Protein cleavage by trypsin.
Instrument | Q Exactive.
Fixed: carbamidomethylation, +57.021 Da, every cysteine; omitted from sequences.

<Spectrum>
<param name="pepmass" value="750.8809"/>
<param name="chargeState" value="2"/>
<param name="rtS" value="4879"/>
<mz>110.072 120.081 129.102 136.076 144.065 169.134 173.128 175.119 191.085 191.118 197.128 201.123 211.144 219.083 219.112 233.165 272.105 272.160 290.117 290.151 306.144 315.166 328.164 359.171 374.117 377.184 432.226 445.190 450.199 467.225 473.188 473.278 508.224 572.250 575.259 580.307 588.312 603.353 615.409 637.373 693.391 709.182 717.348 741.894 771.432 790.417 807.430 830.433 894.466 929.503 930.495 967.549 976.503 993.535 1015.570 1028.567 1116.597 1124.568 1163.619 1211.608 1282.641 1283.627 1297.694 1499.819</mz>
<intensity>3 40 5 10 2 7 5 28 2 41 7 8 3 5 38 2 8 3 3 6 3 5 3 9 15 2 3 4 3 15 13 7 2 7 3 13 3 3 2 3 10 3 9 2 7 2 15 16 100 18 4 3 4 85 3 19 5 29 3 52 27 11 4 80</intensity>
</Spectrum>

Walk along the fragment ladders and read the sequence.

Precursor record: m/z 750.8809 | charge 2+ | neutral mass 1499.747 Da.

y series, read from the C-terminus, beginning at water plus a proton (19.018):
y1 175.119: +156.101 = R
y3 467.225: +292.106 = tentatively E + Y, order unknown
y4 580.307: +113.082 = L/I
y5 693.391: +113.084 = L/I
y6 807.430: +114.039 = N
y7 894.466: +87.036 = S
y8 993.535: +99.069 = V
y9 1124.568: +131.033 = M
y10 1211.608: +87.040 = S
y11 1282.641: +71.033 = A
From the last y ion up to MH+: 218.11 = tentatively A + F, order unknown

b series, N-terminal end first, starting from the mass of a proton (1.007):
b2 219.112: +218.105 = tentatively A + F, order unknown
b3 290.151: +71.039 = A
b4 377.184: +87.033 = S
b5 508.224: +131.040 = M

Together the steps give {218.105}ASMVSNLL{292.106}R, with each open stretch written as its mass. Each L may be isoleucine.

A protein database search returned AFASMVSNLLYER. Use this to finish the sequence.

218.105: AF, 218.106 by calculation
292.106: YE, 292.106 by calculation
Its calculated mass is 1499.744 Da, and the precursor gives 1499.747.

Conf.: 99%
Ions assigned:
ion	m/z
y1	175.119
y3	467.225
y4	580.307
y5	693.391
y6	807.430
y7	894.466
y8	993.535
y9	1124.568
y10	1211.608
y11	1282.641
b2	219.112
b3	290.151
b4	377.184
b5	508.224
y3-NH3	450.199
y6-NH3	790.417
y8-NH3	976.503
b4-H2O	359.171
a2	191.118
internal ASM-H2O	272.105
internal ASM	290.117
internal FAS	306.144
internal SNL	315.166
imm F	120.081
imm Y	136.076